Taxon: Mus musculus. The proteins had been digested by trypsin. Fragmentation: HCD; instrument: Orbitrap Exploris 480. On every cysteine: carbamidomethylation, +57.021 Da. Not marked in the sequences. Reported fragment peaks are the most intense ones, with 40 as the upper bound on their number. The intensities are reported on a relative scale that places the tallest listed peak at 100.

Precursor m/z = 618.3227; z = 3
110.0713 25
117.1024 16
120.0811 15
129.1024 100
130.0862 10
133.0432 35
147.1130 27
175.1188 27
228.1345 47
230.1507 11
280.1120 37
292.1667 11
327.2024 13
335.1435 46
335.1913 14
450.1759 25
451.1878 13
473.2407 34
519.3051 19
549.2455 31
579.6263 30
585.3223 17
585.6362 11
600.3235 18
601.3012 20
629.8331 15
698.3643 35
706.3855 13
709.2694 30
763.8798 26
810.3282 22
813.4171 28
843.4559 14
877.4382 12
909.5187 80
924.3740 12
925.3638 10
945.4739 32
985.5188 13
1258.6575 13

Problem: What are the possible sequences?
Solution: VQVMHSSVAAHQNFGLK (very high)

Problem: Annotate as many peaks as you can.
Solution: H immonium (110.0713), F immonium (120.0811), y1-H2O (129.1024), y1-NH3 (130.0862), y1 (147.1130), b2 (228.1345), b3 (327.2024), y12++ (629.8331), y13++ (698.3643), y6 (706.3855), y14++ (763.8798), y15++ (813.4171), y7 (843.4559), y16++ (877.4382), y9 (985.5188), y12 (1258.6575)

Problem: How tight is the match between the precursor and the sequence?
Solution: Theory gives m/z 618.3211; the error is then +2.6 ppm.

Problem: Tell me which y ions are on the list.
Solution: y1, y6, y7, y9, y12, y13, y14, y15 and y16.